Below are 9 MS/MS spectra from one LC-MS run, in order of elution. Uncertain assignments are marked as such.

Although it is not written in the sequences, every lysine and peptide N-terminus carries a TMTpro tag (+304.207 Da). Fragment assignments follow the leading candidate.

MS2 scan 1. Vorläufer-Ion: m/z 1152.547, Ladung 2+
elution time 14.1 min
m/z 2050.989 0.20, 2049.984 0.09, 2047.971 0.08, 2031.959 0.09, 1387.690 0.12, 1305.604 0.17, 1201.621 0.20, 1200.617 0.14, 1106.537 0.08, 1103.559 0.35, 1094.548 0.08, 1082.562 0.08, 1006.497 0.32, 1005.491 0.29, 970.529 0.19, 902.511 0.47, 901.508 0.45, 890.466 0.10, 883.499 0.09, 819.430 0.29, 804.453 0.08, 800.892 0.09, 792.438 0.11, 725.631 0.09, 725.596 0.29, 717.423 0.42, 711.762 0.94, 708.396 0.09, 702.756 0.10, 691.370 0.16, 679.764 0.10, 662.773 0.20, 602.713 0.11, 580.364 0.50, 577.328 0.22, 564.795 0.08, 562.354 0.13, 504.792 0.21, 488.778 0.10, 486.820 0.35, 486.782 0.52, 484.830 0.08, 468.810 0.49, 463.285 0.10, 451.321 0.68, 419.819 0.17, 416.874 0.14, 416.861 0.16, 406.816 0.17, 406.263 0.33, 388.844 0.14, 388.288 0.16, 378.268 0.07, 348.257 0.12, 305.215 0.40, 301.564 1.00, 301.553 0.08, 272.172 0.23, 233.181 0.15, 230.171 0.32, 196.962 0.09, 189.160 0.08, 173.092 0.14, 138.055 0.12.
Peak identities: 305.215 intact tag, 378.268 a1, 406.263 b1, 451.321 y1, 463.285 b2, 562.354 y2-H2O, 577.328 b3, 580.364 y2, 691.370 b4, 717.423 y3, 804.453 y4, 819.430 b5, 883.499 y5-H2O, 890.466 b6, 901.508 y5, 902.511 y5 13C, 970.529 y6-H3PO4, 1005.491 b7, 1006.497 b7 13C, 1106.537 b8, 1200.617 y8-H3PO4, 1201.621 y8-H3PO4 13C
Call: TGNNQADTES(ph)PSHEK at M+1
ID confidence: confident
Explained intensity: 40%

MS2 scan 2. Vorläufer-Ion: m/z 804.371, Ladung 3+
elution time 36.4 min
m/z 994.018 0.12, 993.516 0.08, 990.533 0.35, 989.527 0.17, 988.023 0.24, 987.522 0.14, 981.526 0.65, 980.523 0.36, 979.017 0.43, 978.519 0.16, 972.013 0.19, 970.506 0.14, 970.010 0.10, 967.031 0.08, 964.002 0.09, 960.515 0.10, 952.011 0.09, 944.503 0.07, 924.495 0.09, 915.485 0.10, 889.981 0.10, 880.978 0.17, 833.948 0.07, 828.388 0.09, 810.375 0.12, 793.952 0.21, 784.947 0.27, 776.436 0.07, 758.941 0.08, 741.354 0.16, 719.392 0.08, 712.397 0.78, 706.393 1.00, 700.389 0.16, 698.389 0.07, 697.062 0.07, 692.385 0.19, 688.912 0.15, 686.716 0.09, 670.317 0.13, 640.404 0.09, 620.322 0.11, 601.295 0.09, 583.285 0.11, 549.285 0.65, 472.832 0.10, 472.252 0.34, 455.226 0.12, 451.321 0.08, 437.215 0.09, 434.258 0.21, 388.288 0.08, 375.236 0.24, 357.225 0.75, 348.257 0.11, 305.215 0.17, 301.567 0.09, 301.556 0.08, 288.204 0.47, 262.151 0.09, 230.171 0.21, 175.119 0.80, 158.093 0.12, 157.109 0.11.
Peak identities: 157.109 y1-H2O, 158.093 y1-NH3, 175.119 y1, 288.204 y2, 305.215 intact tag, 357.225 y3-H3PO4, 434.258 b1, 472.252 y4-H3PO4, 549.285 b2, 601.295 y5-H3PO4, 620.322 b3, 688.912 b7-H3PO4(2+), 719.392 b4
Call: EDAVRKS(ph)AS(ph)EDS(ph)IR
ID confidence: confident
Explained intensity: 31%

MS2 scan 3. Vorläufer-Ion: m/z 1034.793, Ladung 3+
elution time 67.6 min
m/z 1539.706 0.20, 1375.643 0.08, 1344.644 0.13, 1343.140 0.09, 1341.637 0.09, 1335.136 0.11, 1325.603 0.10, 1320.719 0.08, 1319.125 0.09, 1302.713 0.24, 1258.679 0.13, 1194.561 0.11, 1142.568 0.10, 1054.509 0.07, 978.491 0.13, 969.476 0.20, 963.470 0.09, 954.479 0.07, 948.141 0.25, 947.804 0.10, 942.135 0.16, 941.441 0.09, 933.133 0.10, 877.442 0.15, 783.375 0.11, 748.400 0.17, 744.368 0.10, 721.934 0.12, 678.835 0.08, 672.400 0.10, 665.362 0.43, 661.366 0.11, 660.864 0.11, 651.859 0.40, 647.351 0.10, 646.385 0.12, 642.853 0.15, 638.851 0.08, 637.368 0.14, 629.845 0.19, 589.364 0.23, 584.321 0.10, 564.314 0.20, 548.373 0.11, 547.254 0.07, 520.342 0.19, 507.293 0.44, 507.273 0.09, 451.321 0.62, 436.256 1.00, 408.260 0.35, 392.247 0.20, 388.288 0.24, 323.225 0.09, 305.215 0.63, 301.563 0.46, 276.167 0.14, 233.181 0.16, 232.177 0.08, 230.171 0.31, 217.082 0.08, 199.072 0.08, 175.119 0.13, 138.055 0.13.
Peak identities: 305.215 intact tag, 408.260 a1, 436.256 b1, 451.321 y1, 507.293 b2, 520.342 y2-H3PO4, 564.314 b3, 637.368 a4, 647.351 b4-H2O, 660.864 y10-H3PO4(2+), 661.366 y10-H3PO4(2+) 13C, 665.362 b4, 748.400 b5-CH4SO, 877.442 b6-CH4SO, 941.441 b6, 978.491 b7-CH4SO, 1320.719 y10-H3PO4, 1344.644 y9-NH3
Call: MAGTM(ox)ETS(ph)EMVNGAAEQRTSS(ph)K at M+2
ID confidence: unlikely
Alternatives: MAGTM(ox)ET(ph)SEMVNGAAEQRTSS(ph)K at M+2 (unlikely); MAGTM(ox)ETS(ph)EMVN(deam)GAAEQRT(ph)SSK at M+1 (unlikely)

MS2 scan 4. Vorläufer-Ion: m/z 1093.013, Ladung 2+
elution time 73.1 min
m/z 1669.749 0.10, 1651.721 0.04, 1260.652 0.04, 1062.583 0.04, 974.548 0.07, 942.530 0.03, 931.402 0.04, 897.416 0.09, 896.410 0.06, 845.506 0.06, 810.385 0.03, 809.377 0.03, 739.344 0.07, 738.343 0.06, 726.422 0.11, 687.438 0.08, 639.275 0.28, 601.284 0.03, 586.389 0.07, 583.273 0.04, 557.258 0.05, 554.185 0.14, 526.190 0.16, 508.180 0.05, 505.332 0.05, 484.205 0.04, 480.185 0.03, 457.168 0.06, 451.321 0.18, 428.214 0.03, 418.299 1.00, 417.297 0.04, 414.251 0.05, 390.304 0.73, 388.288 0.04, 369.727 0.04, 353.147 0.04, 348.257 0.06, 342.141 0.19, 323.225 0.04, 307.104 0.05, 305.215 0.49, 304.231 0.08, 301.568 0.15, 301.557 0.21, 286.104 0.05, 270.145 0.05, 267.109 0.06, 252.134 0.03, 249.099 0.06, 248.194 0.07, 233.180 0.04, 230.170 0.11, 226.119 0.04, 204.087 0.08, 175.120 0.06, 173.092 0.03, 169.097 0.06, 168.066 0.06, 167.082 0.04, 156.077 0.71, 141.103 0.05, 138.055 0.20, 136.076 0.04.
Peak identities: 141.103 internal-PA-CO, 156.077 y1, 169.097 internal-PA, 173.092 internal-AT, 252.134 internal-PAT-H2O, 267.109 y2-H2O, 270.145 internal-PAT, 305.215 intact tag, 342.141 y3, 390.304 a1, 418.299 b1, 428.214 internal-PATSA, 457.168 y4, 526.190 y5-H3PO4, 557.258 internal-PATSAE, 586.389 b3, 639.275 y6-H3PO4, 687.438 b4, 738.343 y7-H3PO4, 739.344 y7-H3PO4 13C, 809.377 y8-H3PO4, 810.385 y8-H3PO4 13C, 845.506 b6, 896.410 y9-H3PO4, 897.416 y9-H3PO4 13C, 974.548 b7
Call: LPATSAESESAVIS(ph)DGEH at M+1
ID confidence: probable
Explained intensity: 64%

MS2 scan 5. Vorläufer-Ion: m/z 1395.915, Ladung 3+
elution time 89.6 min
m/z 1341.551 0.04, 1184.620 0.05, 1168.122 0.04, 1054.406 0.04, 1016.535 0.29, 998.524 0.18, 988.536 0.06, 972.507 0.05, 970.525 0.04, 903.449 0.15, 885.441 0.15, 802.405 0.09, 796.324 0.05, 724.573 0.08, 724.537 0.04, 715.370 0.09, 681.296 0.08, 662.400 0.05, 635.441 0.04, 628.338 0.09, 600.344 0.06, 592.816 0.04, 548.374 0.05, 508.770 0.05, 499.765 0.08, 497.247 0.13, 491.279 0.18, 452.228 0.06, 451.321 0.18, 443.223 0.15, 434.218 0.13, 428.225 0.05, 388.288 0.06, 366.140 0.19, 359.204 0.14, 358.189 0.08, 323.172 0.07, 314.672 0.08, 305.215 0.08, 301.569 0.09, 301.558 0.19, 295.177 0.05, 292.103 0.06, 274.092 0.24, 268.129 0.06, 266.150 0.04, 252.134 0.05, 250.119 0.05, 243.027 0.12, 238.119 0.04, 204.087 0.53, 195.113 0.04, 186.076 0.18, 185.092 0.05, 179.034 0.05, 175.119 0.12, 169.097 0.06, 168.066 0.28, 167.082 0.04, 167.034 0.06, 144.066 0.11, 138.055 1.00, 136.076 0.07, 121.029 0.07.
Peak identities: 136.076 immonium Y, 175.119 y1, 305.215 intact tag, 314.672 b3(2+), 358.189 b4(2+), 359.204 y3, 428.225 y4-H3PO4, 443.223 b6-H2O(2+), 452.228 b6(2+), 491.279 b2, 499.765 b7-H2O(2+), 508.770 b7(2+), 592.816 b9(2+), 600.344 a3, 628.338 b3, 715.370 b4, 802.405 b5, 885.441 b6-H2O, 903.449 b6, 988.536 a7, 998.524 b7-H2O, 1016.535 b7, 1184.620 b9
Call: GEHSSTLPAS(ph)T(ph)PSYTSGTSPTSLSSLEEDSDSS(ph)PSR
ID confidence: unlikely
Alternatives: GEHSSTLPAST(ph)PS(ph)YTSGTSPTSLSSLEEDSDSS(ph)PSR (unlikely); GEHSSTLPAS(ph)TPS(ph)YTSGTSPTSLSSLEEDSDSS(ph)PSR (unlikely)
These differ only in where the modification sits.

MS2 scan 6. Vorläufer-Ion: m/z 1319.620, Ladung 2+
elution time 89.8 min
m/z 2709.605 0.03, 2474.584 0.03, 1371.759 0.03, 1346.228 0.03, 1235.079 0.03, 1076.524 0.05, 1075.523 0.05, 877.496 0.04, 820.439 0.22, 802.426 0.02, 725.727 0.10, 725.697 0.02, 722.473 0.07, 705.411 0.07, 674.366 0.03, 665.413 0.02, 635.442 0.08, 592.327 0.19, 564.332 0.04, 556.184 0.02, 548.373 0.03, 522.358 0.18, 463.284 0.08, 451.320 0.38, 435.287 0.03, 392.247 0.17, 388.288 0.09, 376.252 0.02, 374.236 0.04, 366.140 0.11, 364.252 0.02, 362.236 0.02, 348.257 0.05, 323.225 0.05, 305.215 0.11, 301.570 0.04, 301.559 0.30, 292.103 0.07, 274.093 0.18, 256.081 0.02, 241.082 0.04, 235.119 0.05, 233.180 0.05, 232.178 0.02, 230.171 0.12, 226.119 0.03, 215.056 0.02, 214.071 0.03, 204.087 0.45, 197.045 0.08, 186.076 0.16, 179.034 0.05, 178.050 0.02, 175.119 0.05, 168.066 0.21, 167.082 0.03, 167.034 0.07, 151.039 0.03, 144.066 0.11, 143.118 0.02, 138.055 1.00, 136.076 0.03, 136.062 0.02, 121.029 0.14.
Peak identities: 305.215 intact tag, 364.252 a1, 392.247 b1, 435.287 a2, 451.320 y1, 463.284 b2, 522.358 y2, 564.332 a3, 592.327 b3, 635.442 y3, 705.411 b4, 722.473 y4, 802.426 b5-H2O, 820.439 b5, 1075.523 b8-H3PO4, 1076.524 b8-H3PO4 13C
Call: SAELDAS(ph)DSSSSS(ph)NLSLAK at M+1
ID confidence: unlikely
Alternatives: SAELDAS(ph)DSSSS(ph)SNLSLAK at M+1 (unlikely); SAELDAS(ph)DSSS(ph)SSNLSLAK at M+1 (unlikely); SAELDAS(ph)DSS(ph)SSSNLSLAK at M+1 (unlikely)
These differ only in where the modification sits.

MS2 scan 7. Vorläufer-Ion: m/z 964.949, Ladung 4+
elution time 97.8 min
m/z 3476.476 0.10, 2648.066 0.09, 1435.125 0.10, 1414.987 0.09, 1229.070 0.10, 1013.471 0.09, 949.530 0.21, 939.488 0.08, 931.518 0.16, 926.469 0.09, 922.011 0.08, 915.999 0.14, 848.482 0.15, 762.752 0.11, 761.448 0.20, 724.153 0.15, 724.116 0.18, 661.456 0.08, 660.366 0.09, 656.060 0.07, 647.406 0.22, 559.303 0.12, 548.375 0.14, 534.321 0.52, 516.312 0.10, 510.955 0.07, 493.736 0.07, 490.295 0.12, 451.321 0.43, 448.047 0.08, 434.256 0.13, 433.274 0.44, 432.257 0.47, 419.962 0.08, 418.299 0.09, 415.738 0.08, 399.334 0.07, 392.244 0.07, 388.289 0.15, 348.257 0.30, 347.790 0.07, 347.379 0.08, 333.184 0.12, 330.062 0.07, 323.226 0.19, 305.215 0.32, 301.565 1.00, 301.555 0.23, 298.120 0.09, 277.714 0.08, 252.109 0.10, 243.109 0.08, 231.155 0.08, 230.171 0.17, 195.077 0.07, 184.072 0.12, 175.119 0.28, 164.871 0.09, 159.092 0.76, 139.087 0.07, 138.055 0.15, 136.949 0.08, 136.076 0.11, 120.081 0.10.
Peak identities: 159.092 immonium W, 175.119 y1, 305.215 intact tag, 432.257 y4, 433.274 b1, 516.312 b2-H2O, 534.321 b2, 647.406 b3, 660.366 y6, 761.448 b4, 848.482 b5, 931.518 b6-H2O, 949.530 b6
Call: QTLNSTWQGTDLM(ox)HNHVLADDDQSS(ph)LDSLGR at M+2
ID confidence: unlikely
Alternatives: QTLNSTWQGTDLM(ox)HNHVLADDDQS(ph)SLDSLGR at M+2 (unlikely); QTLNSTWQGT(ph)DLM(ox)HNHVLADDDQSSLDSLGR at M+2 (unlikely); QTLNST(ph)WQGTDLM(ox)HNHVLADDDQSSLDSLGR at M+2 (unlikely)
These differ only in where the modification sits.

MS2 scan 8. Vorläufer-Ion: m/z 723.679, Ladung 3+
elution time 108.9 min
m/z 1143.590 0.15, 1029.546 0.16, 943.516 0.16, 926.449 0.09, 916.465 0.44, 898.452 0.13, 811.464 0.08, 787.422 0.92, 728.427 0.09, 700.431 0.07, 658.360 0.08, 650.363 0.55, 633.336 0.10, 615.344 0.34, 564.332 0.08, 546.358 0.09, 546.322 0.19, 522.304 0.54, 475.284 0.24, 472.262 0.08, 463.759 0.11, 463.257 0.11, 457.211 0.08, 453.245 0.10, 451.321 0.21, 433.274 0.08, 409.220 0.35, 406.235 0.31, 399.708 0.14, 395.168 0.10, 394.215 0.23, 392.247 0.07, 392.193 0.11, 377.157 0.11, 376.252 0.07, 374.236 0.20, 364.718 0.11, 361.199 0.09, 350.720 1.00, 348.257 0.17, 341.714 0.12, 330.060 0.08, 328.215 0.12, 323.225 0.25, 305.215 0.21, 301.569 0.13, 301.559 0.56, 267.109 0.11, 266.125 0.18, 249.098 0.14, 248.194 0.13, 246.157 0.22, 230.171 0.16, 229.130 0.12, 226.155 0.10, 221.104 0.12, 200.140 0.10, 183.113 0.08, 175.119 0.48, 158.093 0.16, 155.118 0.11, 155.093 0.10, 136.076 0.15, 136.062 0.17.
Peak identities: 136.076 immonium Y, 158.093 y1-NH3, 175.119 y1, 229.130 y2-NH3, 246.157 y2, 249.098 internal-EH-H2O, 266.125 internal-HQ, 267.109 internal-EH, 305.215 intact tag, 377.157 internal-EHQ-H2O, 392.193 y3-NH3, 392.247 b1, 394.215 y6(2+), 395.168 internal-EHQ, 409.220 y3, 475.284 b2-H2O, 522.304 y4, 546.322 b3-H2O, 564.332 b3, 633.336 y5-NH3, 650.363 y5, 787.422 y6, 898.452 y7-H2O, 916.465 y7, 1029.546 y8, 1143.590 y9
Call: STAS(ph)LT(ph)NLEHQIYAR at M+1
ID confidence: possible
Alternatives: ST(ph)AS(ph)LTNLEHQIYAR at M+1 (unlikely); ST(ph)ASLT(ph)NLEHQIYAR at M+1 (unlikely)
These differ only in where the modification sits.

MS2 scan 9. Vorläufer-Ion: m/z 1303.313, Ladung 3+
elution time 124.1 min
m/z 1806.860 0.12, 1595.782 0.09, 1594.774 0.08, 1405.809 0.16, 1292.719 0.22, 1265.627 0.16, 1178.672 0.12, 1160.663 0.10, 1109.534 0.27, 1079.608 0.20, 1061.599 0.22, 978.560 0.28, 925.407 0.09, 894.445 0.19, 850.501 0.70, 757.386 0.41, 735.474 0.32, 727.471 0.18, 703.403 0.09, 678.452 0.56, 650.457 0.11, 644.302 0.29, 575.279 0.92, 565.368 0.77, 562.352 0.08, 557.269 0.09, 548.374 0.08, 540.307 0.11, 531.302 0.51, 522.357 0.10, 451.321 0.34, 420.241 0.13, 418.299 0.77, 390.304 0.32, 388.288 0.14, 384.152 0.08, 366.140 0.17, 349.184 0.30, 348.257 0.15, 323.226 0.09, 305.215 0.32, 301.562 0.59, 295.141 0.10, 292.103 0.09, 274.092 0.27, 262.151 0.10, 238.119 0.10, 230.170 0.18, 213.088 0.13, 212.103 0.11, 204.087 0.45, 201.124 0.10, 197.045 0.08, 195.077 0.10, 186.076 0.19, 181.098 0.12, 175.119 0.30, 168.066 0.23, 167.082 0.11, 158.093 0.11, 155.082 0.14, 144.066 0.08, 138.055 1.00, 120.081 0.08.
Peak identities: 120.081 immonium F, 155.082 internal-GP, 158.093 y1-NH3, 175.119 y1, 201.124 internal-TV, 212.103 internal-GPG, 213.088 internal-PD, 262.151 y2, 305.215 intact tag, 349.184 y3, 390.304 a1, 418.299 b1, 557.269 y5-H2O, 565.368 b2, 575.279 y5, 644.302 y6-H3PO4, 650.457 a3, 678.452 b3, 735.474 b4, 757.386 y7-H3PO4, 850.501 b5, 894.445 y8-H3PO4, 978.560 b6, 1061.599 b7-H2O, 1079.608 b7, 1109.534 y10-H3PO4, 1160.663 b8-H2O, 1178.672 b8, 1265.627 y12-H3PO4, 1292.719 b9, 1405.809 b10, 1594.774 y15-H3PO4, 1595.782 y15-H3PO4 13C, 1806.860 y17-H3PO4
Call: LFLGDQTVNLPTSGPGTPDSIEGVSQHLS(ph)PESSR at M+1
ID confidence: confident
Explained intensity: 60%

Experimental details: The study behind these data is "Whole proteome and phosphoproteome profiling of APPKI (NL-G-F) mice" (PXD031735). In terms of species, the sample is from Mus musculus. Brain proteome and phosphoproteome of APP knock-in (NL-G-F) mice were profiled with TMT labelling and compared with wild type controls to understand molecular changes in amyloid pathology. Brains lysed, digested, labeled with 16 TMT tags and pooled; basic pH RP fractionation, 95% phosphopeptide enrichment and 5% whole proteome; nano-LC 2.5 h (proteome) or 4 h (phospho) gradient on Q Exactive HF. The sample: material: brain. Protease used: trypsin. Measured on Q Exactive HF (HCD).